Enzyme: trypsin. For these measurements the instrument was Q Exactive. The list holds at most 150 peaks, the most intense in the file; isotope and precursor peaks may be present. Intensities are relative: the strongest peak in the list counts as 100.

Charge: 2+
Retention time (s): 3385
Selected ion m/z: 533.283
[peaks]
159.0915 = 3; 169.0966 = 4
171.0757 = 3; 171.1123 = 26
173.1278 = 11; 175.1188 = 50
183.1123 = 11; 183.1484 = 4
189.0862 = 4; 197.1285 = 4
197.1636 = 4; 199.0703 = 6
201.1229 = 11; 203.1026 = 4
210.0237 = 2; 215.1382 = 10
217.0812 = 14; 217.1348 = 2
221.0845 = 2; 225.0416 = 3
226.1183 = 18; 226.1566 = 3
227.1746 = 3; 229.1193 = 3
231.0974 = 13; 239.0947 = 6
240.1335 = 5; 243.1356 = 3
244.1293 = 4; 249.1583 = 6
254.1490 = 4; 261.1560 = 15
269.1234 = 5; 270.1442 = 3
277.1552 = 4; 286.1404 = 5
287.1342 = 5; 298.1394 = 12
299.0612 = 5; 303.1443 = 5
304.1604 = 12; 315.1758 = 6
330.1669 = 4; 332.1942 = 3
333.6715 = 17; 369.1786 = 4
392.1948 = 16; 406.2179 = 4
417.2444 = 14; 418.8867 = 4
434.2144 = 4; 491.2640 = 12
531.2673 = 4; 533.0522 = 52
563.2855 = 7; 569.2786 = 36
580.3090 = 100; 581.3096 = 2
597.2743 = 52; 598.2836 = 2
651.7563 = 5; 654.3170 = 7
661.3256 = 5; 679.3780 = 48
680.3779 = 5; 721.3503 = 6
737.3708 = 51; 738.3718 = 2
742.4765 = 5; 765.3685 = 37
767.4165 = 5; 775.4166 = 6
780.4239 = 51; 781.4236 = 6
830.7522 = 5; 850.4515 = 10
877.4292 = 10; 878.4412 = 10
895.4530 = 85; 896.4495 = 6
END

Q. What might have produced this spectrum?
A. GLDTVYLER
How sure: near certain
Also possible: nothing close

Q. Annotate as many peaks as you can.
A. 175.1188 y1 | 304.1604 y2 | 417.2444 y3 | 580.3090 y4 | 679.3780 y5 | 780.4239 y6 | 895.4530 y7 | 171.1123 b2 | 286.1404 b3 | 287.1342 y2-NH3 | 563.2855 y4-NH3 | 369.1786 b4-H2O | 173.1278 int. TV-CO | 183.1123 int. TV-H2O | 189.0862 int. DT-CO | 199.0703 int. DT-H2O | 201.1229 int. TV | 215.1382 int. LE-CO | 217.0812 int. DT | 229.1193 int. LD | 243.1356 int. LE | 249.1583 int. YL-CO | 277.1552 int. YL | 330.1669 int. LDT | 581.3096 y4 isotope | 680.3779 y5 isotope | 781.4236 y6 isotope | 896.4495 y7 isotope

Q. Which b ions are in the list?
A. b2 and b3.

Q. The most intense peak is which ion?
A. You are looking at y4 at m/z 580.3090, which corresponds to the last 4 residues (YLER), charge 1+.

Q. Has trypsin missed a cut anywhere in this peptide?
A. None were missed.

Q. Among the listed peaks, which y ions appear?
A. y1, y2, y3, y4, y5, y6 and y7.